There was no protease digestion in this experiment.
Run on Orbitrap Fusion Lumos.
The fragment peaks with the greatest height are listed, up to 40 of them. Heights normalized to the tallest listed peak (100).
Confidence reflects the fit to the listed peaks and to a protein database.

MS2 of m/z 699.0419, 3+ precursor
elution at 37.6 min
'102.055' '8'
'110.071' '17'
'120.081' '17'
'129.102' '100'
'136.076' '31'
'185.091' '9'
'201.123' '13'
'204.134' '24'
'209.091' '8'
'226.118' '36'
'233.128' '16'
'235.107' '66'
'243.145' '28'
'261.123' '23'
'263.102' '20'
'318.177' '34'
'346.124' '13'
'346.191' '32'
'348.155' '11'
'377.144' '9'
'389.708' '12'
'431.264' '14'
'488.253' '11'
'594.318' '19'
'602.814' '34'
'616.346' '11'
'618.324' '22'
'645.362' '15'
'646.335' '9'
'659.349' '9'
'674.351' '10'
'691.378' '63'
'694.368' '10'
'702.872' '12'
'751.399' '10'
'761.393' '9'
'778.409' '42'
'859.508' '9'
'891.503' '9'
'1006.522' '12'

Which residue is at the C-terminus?
G (glycine).

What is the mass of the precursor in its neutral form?
2094.104 Da, calculated as (m/z − 1.00728) × 3.

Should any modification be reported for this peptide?
No modification to report.

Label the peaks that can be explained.
mz,ion
102.055,Imm-E
120.081,Imm-F
136.076,Imm-Y
185.091,int. SP
201.123,int. IS
204.134,y(2)
233.128,int. PY-CO
235.107,a(2)
243.145,int. NK
261.123,int. PY
263.102,b(2)
318.177,y(3)
346.124,int. TED
346.191,y(6)^2
348.155,int. SPY
377.144,b(3)
389.708,y(7)^2
431.264,y(4)
488.253,int. PYIN
594.318,y(5)
602.814,b(10)^2
616.346,int. PYINK
618.324,b(5)
659.349,b(11)^2
674.351,y(6)-NH3
691.378,y(6)
702.872,b(12)^2
751.399,b(13)^2
778.409,y(7)
859.508,b(7)
1006.522,y(9)

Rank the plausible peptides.
DFNKIKITEDISPYINKG
Match probability: 99%